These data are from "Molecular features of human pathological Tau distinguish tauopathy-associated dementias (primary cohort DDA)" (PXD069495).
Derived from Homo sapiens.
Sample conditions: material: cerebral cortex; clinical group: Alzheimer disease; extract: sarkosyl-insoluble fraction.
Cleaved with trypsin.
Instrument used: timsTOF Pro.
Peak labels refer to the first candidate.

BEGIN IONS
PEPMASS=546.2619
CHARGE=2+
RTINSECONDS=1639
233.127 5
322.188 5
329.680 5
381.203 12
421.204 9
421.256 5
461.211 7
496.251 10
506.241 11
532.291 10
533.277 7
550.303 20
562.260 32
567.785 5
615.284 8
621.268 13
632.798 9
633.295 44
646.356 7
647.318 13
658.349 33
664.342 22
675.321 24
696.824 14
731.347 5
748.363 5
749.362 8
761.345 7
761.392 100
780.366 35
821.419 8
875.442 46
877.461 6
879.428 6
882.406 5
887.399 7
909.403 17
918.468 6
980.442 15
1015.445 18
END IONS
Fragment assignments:
| m/z | ion |
|---|---|
| 322.19 | y2 |
| 421.26 | y3 |
| 550.30 | y4 |
| 664.34 | y5 |
| 761.39 | y6 |
| 381.20 | y6++ |
| 875.44 | y7 |
| 532.29 | y4-H2O |
| 533.28 | y4-NH3 |
| 647.32 | y5-NH3 |
First choice: SENPNEVFR 99%
Theoretical neutral mass: 1090.5043 Da
Mass error: +4.5 ppm
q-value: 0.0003
Measured neutral mass: 1090.509 Da
Order taken from the database: S1-E2, F8-R9